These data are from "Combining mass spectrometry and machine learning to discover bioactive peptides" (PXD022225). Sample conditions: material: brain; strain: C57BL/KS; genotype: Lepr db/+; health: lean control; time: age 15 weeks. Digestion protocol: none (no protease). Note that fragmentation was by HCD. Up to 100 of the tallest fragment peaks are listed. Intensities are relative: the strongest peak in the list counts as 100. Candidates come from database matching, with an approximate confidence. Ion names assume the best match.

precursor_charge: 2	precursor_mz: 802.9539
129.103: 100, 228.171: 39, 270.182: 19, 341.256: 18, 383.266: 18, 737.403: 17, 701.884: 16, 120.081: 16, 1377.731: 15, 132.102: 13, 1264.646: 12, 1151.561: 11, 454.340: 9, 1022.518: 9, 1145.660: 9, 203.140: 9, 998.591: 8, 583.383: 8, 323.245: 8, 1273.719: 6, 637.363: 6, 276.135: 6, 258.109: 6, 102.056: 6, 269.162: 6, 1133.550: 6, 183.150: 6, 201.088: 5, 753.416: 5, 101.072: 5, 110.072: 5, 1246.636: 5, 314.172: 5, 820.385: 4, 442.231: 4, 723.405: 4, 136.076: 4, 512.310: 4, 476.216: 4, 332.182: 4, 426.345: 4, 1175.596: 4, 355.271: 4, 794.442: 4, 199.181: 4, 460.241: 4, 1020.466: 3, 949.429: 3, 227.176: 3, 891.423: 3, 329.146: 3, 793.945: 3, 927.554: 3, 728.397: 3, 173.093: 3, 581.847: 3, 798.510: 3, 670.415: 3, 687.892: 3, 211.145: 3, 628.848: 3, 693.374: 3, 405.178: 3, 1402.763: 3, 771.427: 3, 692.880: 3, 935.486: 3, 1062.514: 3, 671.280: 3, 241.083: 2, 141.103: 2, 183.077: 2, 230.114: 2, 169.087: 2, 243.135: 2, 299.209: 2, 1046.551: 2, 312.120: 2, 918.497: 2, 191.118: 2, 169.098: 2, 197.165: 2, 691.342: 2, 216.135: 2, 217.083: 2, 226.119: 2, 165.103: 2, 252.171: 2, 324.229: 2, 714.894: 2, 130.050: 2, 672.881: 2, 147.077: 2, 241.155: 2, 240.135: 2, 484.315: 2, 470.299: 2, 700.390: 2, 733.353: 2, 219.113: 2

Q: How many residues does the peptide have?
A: 14 residues long.

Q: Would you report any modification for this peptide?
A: No, nothing to report.

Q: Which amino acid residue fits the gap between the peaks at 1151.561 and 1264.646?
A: The step is 113.085; leucine or isoleucine (L/I) has residue mass 113.084 and matches it.

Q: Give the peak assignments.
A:
  132.102 y1
  203.140 y2
  332.182 y3
  460.241 y4
  935.486 y8
  1022.518 y9
  1151.561 y10
  1264.646 y11
  1377.731 y12
  753.416 y13++
  228.171 b2
  341.256 b3
  454.340 b4
  583.383 b5
  670.415 b6
  798.510 b7
  927.554 b8
  998.591 b9
  1145.660 b10
  1273.719 b11
  637.363 b11++
  1402.763 b12
  701.884 b12++
  737.403 b13++
  314.172 y3-H2O
  442.231 y4-H2O
  1133.550 y10-H2O
  1246.636 y11-H2O
  211.145 b2-NH3
  323.245 b3-H2O
  324.229 b3-NH3
  628.848 b11-NH3++
  692.880 b12-H2O++
  693.374 b12-NH3++
  728.397 b13-H2O++
  426.345 a4
  793.945 precursor-H2O++
  794.442 precursor-NH3++
  173.093 int EA-CO
  183.077 int EA-H2O
  191.118 int AF-CO
  199.181 int LI-CO
  201.088 int EA
  216.135 int SK
  217.083 int ES
  219.113 int AF
  227.176 int LI
  230.114 int QE-CO
  243.135 int IE
  258.109 int QE
  276.135 int FQ
  329.146 int QEA
  355.271 int KLI
  405.178 int FQE
  476.216 int EAFQ
  484.315 int KLIE
  101.072 imm Q
  102.056 imm E
  120.081 imm F

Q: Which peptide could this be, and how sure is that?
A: {"VKLIESKEAFQEAL": "99%"}

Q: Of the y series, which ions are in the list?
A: y1, y2, y3, y4, y8, y9, y10, y11, y12 and y13.

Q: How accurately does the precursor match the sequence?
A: Taking 802.9483 as the calculated m/z, the error equals +6.9 ppm.

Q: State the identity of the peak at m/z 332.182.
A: The peak at m/z 332.182 is assigned to y3, which represents the last 3 residues (EAL), charge 1+.

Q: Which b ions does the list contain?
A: b2, b3, b4, b5, b6, b7, b8, b9, b10, b11, b12 and b13.